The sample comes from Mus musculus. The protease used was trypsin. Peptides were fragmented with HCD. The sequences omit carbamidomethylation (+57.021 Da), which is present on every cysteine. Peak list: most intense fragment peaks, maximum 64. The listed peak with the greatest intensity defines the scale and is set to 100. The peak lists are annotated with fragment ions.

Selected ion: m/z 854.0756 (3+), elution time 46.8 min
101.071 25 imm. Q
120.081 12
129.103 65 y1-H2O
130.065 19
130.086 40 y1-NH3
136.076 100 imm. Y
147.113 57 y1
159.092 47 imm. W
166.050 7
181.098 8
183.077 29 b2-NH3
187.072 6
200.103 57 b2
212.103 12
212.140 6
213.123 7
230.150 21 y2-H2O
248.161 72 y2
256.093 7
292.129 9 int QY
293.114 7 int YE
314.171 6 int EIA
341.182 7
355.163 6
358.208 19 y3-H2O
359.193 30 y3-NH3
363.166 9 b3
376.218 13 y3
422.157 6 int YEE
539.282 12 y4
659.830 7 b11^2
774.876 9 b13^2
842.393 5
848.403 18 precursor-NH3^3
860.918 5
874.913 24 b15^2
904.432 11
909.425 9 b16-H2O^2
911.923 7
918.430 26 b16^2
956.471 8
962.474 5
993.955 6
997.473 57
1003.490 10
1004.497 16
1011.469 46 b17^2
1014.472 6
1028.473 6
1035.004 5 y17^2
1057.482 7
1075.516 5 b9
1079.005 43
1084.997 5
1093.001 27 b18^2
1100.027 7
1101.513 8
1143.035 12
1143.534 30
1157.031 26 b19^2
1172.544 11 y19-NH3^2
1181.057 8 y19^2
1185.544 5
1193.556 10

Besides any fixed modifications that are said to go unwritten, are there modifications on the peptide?
No.

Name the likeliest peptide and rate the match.
AQYEEIANRSRTEAESWYQTK (99%)